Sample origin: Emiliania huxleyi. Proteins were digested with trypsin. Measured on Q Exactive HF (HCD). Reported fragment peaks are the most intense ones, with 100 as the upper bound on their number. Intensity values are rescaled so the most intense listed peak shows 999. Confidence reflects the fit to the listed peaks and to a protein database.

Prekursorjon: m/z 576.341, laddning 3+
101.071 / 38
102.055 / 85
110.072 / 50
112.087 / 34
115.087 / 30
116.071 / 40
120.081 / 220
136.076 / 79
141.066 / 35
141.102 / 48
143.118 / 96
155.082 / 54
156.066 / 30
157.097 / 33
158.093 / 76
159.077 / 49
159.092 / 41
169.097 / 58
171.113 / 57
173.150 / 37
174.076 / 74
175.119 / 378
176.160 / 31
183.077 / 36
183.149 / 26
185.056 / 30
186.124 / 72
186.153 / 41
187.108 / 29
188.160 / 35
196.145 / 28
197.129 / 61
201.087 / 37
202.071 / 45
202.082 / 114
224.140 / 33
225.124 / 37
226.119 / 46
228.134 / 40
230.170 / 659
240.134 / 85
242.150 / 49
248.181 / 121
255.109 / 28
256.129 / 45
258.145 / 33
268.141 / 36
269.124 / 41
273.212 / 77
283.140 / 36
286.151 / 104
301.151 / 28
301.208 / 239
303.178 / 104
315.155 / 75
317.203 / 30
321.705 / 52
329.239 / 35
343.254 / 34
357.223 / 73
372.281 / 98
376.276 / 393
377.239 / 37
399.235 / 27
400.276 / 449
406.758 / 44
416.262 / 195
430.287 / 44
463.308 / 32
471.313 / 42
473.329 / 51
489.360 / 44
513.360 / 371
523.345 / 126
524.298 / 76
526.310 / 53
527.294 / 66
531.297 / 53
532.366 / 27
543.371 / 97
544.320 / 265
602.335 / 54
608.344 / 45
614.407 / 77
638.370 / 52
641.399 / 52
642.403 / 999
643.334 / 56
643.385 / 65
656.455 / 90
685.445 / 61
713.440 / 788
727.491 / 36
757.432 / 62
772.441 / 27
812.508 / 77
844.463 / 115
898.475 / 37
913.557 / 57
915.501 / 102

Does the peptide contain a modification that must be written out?
Yes, the peptide carries a TMT 6/10/11-plex tag on the N-terminus.

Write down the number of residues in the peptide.
Residue count: 14.

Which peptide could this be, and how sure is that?
(+229.16)-AVLEAVASNVQLQR 0.99

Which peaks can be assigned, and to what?
101.07 is imm. Q, 102.06 is imm. E, 112.09 is imm. R-NH3, 141.07 is internal AS-H2O, 143.12 is internal AV-CO, 158.09 is y(1)-NH3, 159.08 is internal AS, 171.11 is internal AV, 175.12 is y(1), 183.08 is internal EA-H2O, 201.09 is internal EA, 202.08 is internal SN, 228.13 is internal VQ, 230.17 is intact tag, 240.13 is internal VAS-H2O, 242.15 is internal QL, 258.15 is internal VAS, 273.21 is a(1), 283.14 is internal SNV-H2O, 286.15 is y(2)-NH3, 301.15 is internal SNV, 301.21 is b(1), 303.18 is y(2), 372.28 is a(2), 399.24 is y(3)-NH3, 400.28 is b(2), 416.26 is y(3), 513.36 is b(3), 526.31 is y(4)-H2O, 527.29 is y(4)-NH3, 544.32 is y(4), 614.41 is a(4), 642.40 is b(4), 643.39 is y(5), 685.45 is a(5), 713.44 is b(5), 757.43 is y(6), 812.51 is b(6), 844.46 is y(7), 898.48 is y(8)-NH3, 915.50 is y(8)

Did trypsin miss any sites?
Zero.

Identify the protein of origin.
Cysteinyl-tRNA ligase anticodon binding domain-containing protein (EMIHUDRAFT_464758, R1BSX7), residues 46 to 59.

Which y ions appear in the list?
y1, y2, y3, y4, y5, y6, y7 and y8.

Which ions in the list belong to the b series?
b1, b2, b3, b4, b5 and b6.